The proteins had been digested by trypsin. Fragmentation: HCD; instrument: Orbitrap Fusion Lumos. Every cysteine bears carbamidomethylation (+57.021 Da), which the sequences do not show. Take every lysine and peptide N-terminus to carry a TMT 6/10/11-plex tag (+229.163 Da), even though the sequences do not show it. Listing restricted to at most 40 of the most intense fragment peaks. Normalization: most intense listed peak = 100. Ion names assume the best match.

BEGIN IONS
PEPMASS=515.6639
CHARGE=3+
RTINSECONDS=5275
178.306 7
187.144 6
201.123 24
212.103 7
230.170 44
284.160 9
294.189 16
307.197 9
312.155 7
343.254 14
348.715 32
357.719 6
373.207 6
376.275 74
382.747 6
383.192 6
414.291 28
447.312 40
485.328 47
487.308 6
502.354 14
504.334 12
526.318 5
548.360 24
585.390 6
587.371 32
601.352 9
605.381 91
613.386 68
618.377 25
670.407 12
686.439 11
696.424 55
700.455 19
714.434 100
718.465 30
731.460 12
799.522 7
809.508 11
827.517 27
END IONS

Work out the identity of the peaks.
376.275 -> y1 +K, 447.312 -> y2 +A, 548.360 -> y3 +T, 605.381 -> y4 +G, 718.465 -> y5 +L, 343.254 -> b1 +I, 414.291 -> b2 +A, 485.328 -> b3 +A, 613.386 -> b4 +Q, 714.434 -> b5 +T, 827.517 -> b6 +L, 587.371 -> y4-H2O, 294.189 -> y4-H2O^2, 700.455 -> y5-H2O, 696.424 -> b5-H2O, 809.508 -> b6-H2O, 585.390 -> a4, 686.439 -> a5, 799.522 -> a6, 230.170 -> intact tag

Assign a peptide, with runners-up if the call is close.
- IAAQTLLGTAK (99%)

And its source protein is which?
Pyrroline-5-carboxylate reductase 3 (Pycr3, Q9DCC4), residues 208 to 218.